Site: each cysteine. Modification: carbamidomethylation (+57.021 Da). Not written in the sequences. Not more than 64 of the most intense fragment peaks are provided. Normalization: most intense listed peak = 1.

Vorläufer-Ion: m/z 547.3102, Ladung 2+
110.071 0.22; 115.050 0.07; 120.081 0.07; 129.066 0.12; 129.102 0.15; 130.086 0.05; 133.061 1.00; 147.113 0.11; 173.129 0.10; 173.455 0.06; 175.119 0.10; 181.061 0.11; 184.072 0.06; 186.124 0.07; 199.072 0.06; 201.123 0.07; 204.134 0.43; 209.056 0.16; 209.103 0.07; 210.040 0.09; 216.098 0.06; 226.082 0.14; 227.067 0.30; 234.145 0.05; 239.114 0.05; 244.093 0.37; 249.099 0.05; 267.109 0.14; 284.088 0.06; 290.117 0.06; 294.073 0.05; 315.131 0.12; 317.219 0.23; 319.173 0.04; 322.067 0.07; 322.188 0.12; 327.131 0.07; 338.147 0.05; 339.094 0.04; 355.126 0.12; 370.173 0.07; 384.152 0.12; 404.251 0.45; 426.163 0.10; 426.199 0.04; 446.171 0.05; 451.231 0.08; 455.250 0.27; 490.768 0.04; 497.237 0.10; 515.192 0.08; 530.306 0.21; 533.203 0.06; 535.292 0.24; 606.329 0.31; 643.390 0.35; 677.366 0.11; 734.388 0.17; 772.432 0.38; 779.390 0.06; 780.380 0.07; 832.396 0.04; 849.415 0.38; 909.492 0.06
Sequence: LAHEIGLGQR
Match probability: 99%
Modifications: none
Chemical formula: C47H80N16O14
Calculated monoisotopic mass: 1092.6040 Da
Mass error: +1.7 ppm
Intensity explained: 20%
Cleavages seen: 6 of 9
Observed mass: 1092.606 Da
Order taken from the database: G6-Q9
What each peak is:
m/z 175.12: y1
m/z 530.31: y5
m/z 643.39: y6
m/z 772.43: y7
m/z 909.49: y8
m/z 455.25: y8(2+)
m/z 490.77: y9(2+)
m/z 322.19: b3
m/z 451.23: b4
m/z 110.07: immonium H

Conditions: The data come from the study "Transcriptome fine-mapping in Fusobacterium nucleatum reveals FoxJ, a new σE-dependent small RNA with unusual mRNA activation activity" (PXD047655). The material is from Fusobacterium nucleatum subsp. nucleatum ATCC 23726. Experimental condition: strain: ATCC 23726; material: cells; genome: NZ_CP028109.1. Proteolytic enzyme: trypsin. Instrument and fragmentation method: Orbitrap Fusion, HCD.